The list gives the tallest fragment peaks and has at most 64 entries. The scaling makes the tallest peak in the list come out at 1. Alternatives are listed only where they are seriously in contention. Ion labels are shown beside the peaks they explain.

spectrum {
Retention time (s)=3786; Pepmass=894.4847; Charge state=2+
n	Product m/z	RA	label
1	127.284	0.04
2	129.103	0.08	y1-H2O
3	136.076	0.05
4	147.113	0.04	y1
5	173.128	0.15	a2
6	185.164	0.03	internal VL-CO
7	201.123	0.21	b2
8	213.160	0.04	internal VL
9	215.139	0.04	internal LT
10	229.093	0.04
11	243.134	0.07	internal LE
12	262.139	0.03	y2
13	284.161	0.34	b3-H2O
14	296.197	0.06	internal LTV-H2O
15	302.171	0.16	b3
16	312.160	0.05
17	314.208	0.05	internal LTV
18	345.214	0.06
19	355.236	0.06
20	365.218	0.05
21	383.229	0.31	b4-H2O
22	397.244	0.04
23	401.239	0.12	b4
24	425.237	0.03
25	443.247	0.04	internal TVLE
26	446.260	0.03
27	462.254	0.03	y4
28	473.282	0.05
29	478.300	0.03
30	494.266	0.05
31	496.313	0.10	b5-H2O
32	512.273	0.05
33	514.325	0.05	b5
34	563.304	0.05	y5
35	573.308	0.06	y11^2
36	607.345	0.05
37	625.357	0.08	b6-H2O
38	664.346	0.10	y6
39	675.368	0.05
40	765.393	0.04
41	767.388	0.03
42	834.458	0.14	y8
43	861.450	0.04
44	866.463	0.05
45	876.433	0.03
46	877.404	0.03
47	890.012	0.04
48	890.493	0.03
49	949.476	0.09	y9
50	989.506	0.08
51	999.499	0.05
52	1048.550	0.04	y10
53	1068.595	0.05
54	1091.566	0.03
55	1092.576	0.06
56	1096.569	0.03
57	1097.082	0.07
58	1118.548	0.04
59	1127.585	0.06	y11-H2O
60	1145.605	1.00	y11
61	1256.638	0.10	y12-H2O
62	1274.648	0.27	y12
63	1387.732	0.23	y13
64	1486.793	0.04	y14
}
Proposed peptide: SLTVLEPVDGLTTTVDK
Reliability: 99%
Other possibilities: none found
Modified residues: none
Elemental formula: C78H134N18O29
Theoretical neutral mass: 1786.9564 Da
Neutral mass: 1786.955 Da
Probable second peptide in the scan: NNYNSGVGADTITSGLEGAWTQTPTK [z=3] - b2 229.093, y3 345.214, y4 446.260, y6 675.368, y7 861.450, y9 989.506, y10 1118.548

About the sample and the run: Sampled organism(s): Maribacter sp. MAR_2009_72. Conditions of this sample: strain: MAR_2009_72 (DSM 29384); material: cells; medium: HaHa_100V with 0.3 g/L casamino acids; treatment: galactose; dose: 2 g/L; time: harvest at OD600 0.25. Enzyme used for proteolysis: trypsin. Instrument: Q Exactive HF, HCD.